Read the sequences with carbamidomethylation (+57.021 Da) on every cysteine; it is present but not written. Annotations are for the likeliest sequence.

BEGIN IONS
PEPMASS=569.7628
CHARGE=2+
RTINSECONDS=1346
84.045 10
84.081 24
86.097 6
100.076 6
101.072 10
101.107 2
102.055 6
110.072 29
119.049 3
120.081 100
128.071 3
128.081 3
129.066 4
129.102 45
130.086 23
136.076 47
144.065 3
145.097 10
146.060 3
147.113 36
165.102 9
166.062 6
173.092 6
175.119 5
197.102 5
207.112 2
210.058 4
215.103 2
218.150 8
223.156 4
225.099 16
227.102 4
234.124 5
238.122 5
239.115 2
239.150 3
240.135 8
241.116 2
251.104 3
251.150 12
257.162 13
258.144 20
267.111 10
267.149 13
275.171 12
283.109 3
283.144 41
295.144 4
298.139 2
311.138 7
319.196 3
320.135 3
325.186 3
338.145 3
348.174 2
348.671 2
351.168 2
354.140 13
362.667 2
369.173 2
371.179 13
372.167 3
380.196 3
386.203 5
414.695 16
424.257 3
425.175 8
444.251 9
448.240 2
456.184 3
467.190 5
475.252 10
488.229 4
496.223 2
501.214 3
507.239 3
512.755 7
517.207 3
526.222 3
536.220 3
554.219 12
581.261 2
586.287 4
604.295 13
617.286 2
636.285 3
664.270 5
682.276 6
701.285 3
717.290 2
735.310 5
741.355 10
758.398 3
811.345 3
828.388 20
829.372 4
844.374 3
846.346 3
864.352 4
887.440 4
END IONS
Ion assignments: none made
Best candidate: unidentified

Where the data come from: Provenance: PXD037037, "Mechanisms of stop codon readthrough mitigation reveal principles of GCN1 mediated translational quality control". The study covers Caenorhabditis elegans and Homo sapiens. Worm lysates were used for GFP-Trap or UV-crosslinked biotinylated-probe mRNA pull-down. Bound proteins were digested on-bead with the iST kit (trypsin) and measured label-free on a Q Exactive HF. Digested with trypsin. Instrument: Q Exactive HF; fragmentation: HCD.